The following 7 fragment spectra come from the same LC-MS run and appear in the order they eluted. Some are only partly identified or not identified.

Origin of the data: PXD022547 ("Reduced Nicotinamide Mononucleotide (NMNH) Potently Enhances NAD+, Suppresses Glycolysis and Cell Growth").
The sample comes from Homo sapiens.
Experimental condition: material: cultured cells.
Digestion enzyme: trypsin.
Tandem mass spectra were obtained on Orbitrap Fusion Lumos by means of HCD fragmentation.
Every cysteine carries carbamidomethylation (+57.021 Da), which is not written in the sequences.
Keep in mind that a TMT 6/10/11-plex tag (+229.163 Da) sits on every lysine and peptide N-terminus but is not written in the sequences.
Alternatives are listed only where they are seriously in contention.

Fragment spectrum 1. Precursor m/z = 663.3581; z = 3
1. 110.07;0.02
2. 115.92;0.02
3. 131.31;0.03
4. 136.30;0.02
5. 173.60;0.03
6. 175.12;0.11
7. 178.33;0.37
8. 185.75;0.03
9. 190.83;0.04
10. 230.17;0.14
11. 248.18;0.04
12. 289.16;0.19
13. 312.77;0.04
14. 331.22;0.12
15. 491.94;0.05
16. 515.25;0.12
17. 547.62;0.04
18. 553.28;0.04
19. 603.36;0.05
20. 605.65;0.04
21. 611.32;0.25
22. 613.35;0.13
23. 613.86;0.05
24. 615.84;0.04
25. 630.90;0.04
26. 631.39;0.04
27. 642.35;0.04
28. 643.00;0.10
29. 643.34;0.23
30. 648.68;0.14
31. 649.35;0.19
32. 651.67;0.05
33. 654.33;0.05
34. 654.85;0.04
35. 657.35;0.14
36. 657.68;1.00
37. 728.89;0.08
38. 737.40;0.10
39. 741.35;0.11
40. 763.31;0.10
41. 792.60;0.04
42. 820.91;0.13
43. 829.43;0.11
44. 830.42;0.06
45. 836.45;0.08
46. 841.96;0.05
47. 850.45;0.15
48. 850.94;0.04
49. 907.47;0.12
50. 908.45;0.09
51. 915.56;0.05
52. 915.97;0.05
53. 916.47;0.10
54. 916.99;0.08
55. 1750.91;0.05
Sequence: TPPRPQGQRPEPENR, 0.90
PTMs: only the fixed ones | Monoisotopic mass: 1987.0551 Da
Ions assigned: y1 (175.12), y2 (289.16), y4 (515.25), y6 (741.35), y11^2+ (654.33), y14^2+ (829.43), y14^3+ (553.28), b1 (331.22), b11^2+ (737.40), b13^2+ (850.45), b14^2+ (907.47), y14-17^2+ (820.91), b9-17^2+ (615.84), b11-17^2+ (728.89), prec-18^3+ (657.35), prec-17^3+ (657.68), intact tag (230.17)

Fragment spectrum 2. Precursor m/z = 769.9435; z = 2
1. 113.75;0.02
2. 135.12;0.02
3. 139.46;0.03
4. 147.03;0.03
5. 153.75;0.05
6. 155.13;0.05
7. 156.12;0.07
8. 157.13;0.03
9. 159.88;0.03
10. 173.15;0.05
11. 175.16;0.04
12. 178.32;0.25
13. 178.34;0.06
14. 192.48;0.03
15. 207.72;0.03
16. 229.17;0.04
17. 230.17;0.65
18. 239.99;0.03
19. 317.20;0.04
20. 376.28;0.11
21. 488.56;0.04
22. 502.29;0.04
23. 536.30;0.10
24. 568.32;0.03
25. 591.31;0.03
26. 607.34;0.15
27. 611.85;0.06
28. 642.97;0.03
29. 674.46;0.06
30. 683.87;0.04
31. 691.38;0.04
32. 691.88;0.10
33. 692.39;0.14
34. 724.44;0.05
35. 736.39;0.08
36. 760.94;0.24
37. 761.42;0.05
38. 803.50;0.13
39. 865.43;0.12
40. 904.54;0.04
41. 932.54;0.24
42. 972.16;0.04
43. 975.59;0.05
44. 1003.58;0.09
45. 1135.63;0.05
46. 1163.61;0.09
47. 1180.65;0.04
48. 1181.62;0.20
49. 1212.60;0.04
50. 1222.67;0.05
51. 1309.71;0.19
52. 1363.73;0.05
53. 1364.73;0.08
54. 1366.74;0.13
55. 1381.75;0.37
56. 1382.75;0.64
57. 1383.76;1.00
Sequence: SKEEACK, 0.99
PTMs: only the fixed ones | Monoisotopic mass: 1537.8743 Da
Ions assigned: y1 (376.28), y2 (536.30), y3 (607.34), y4 (736.39), y5 (865.43), y6^2+ (611.85), b1 (317.20), b2 (674.46), b3 (803.50), b4 (932.54), b5 (1003.58), b5^2+ (502.29), b6 (1163.61), a5 (975.59), prec-18^2+ (760.94), prec-17^2+ (761.42), intact tag (230.17)

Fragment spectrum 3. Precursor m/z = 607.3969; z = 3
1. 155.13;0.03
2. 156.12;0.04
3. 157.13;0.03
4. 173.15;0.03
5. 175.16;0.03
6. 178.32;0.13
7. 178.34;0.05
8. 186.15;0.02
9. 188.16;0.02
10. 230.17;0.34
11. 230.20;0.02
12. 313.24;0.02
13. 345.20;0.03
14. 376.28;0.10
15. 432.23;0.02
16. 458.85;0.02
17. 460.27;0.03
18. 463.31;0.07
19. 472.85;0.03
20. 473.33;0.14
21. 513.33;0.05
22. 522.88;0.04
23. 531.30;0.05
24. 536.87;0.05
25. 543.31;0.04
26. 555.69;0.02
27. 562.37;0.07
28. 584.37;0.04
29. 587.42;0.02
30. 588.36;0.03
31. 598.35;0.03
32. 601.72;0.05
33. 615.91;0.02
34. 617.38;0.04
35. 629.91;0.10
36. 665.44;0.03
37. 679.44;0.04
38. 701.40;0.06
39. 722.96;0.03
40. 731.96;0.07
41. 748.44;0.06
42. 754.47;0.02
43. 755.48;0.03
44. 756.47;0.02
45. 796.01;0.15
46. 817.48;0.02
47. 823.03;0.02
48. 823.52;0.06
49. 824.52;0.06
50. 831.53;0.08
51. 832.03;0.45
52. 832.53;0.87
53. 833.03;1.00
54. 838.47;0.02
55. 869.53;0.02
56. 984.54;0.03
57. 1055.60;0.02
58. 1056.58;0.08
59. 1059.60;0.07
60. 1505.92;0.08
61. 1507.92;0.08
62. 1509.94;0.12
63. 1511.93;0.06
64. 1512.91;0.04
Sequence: KKQGEVSK, 0.90
PTMs: only the fixed ones | Monoisotopic mass: 1819.1703 Da
Ions assigned: y1 (376.28), y2 (463.31), y3 (562.37), y5 (748.44), y7^2+ (617.38), b2^2+ (472.85), b3^2+ (536.87), b5^2+ (629.91), b6^2+ (679.44), b7^2+ (722.96), prec-17^3+ (601.72), intact tag (230.17)

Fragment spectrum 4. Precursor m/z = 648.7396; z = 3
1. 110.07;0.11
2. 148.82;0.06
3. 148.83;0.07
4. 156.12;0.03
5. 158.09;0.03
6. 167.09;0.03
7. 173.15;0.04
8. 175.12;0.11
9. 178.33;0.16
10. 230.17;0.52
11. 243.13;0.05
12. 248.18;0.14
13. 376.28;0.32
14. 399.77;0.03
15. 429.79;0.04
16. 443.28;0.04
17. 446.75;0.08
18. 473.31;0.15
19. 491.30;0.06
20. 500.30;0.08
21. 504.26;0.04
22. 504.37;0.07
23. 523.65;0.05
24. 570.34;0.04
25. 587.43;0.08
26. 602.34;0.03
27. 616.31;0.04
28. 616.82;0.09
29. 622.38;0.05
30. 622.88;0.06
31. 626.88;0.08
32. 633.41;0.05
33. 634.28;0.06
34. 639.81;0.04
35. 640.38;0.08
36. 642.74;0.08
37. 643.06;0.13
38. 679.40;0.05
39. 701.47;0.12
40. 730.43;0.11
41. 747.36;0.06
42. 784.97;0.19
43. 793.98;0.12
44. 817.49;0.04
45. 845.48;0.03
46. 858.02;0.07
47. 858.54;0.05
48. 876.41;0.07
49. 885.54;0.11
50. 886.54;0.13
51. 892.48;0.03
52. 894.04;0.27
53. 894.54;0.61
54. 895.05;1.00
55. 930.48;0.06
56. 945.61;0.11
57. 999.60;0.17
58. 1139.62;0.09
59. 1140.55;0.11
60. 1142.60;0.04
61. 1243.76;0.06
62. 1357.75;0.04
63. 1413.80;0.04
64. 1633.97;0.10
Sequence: KNPSNPKDK, 0.99
PTMs: only the fixed ones | Monoisotopic mass: 1943.1975 Da
Ions assigned: y1 (376.28), y2 (491.30), y4 (945.61), y4^2+ (473.31), y7 (1243.76), y7^2+ (622.38), y8^2+ (679.40), b1 (587.43), b2 (701.47), b3^2+ (399.77), b4 (885.54), b4^2+ (443.28), b5 (999.60), b5^2+ (500.30), b8^2+ (784.97), prec-18^3+ (642.74), prec-17^3+ (643.06), PKD internal (570.34), intact tag (230.17), y7^2+ 13C (622.88)

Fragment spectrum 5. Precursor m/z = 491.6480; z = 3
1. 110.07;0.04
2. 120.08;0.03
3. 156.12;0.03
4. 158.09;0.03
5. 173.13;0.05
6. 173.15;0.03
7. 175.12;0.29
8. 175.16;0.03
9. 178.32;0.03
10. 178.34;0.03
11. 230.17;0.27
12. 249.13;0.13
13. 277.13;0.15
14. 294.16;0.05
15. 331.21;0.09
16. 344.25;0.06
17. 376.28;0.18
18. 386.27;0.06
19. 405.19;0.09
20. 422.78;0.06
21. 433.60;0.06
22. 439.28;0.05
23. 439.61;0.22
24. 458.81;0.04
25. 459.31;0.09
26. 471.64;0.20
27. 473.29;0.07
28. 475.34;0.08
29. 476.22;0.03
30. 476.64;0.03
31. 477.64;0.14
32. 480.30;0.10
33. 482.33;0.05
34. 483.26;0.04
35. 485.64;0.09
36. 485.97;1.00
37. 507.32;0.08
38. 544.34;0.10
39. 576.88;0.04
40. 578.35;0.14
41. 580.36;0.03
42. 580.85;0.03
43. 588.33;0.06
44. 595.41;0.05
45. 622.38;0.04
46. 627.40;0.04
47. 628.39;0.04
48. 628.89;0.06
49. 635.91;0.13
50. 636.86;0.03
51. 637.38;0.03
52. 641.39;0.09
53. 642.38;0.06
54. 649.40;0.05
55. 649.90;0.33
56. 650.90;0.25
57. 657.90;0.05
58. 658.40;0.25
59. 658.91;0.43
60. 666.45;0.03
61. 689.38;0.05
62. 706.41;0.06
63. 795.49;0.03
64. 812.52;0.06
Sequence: RLLAEKER, 0.80 / none of these, 0.20
Ions assigned: y1 (175.12), y3^2+ (331.21), y7^2+ (544.34), b1 (386.27), b5 (812.52), b7^2+ (649.90), y1-17 (158.09), b2-17 (482.33), b3-17 (595.41), b4-17 (666.45), b5-17 (795.49), b6-17^2+ (576.88), b7-17^2+ (641.39), prec-18^3+ (485.64), prec-17^3+ (485.97), intact tag (230.17)

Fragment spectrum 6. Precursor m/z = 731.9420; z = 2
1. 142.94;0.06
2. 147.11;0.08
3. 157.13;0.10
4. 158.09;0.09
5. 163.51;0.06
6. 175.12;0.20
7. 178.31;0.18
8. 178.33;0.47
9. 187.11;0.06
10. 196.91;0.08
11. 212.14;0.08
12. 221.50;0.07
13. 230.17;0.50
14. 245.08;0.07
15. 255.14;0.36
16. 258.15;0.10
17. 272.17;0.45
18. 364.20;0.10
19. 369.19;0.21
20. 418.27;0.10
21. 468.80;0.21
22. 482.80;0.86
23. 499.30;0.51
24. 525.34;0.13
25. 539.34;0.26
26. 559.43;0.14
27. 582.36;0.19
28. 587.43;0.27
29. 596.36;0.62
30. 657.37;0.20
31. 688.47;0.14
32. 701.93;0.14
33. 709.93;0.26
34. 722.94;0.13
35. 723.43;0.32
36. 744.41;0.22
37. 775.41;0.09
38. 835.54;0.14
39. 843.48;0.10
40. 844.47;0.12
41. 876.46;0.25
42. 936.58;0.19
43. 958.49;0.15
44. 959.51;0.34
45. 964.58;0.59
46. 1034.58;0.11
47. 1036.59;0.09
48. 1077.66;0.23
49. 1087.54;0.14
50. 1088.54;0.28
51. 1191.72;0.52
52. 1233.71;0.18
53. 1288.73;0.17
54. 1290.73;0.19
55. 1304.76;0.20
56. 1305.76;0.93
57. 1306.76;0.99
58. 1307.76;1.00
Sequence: KTFEINPR, 0.99
PTMs: only the fixed ones | Monoisotopic mass: 1461.8709 Da
Ions assigned: y1 (175.12), y2 (272.17), y4 (499.30), y6 (775.41), y7 (876.46), b1 (587.43), b2 (688.47), b3 (835.54), b4 (964.58), b4^2+ (482.80), b5 (1077.66), b5^2+ (539.34), b6 (1191.72), b6^2+ (596.36), y1-17 (158.09), y2-17 (255.14), y3-17 (369.19), a1 (559.43), a4 (936.58), prec-18^2+ (722.94), prec-17^2+ (723.43), intact tag (230.17)

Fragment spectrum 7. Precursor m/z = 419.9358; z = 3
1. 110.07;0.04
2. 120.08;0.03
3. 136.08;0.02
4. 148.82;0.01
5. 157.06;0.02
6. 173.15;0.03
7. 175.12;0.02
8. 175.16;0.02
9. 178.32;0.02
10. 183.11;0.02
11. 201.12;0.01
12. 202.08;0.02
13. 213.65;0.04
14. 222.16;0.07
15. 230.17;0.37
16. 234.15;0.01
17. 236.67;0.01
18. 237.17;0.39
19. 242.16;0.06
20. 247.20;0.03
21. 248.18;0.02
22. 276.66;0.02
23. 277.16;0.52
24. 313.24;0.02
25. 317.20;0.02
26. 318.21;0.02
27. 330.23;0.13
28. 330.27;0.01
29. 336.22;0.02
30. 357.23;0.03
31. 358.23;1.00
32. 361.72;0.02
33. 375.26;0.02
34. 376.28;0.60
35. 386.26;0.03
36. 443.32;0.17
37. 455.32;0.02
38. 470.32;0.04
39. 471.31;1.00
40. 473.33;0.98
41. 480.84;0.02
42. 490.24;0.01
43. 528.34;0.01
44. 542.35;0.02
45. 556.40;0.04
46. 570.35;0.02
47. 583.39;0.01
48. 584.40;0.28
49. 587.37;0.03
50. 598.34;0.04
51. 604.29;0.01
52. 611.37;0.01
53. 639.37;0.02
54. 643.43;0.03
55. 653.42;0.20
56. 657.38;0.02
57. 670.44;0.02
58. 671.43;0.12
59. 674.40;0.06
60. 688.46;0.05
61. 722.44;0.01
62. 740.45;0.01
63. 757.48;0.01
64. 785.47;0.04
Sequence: QILSNPK, 0.99
PTMs: only the fixed ones | Monoisotopic mass: 1256.7858 Da
Ions assigned: y1 (376.28), y2 (473.33), y2^2+ (237.17), y3 (587.37), y4 (674.40), b1 (358.23), b2 (471.31), b3 (584.40), b4 (671.43), b5 (785.47), y2-18 (455.32), y3-17 (570.35), y4-17 (657.38), b4-18 (653.42), a1 (330.23), a2 (443.32), a3 (556.40), a4 (643.43), a5 (757.48), LS-18 internal (183.11), LS internal (201.12), SN internal (202.08), intact tag (230.17)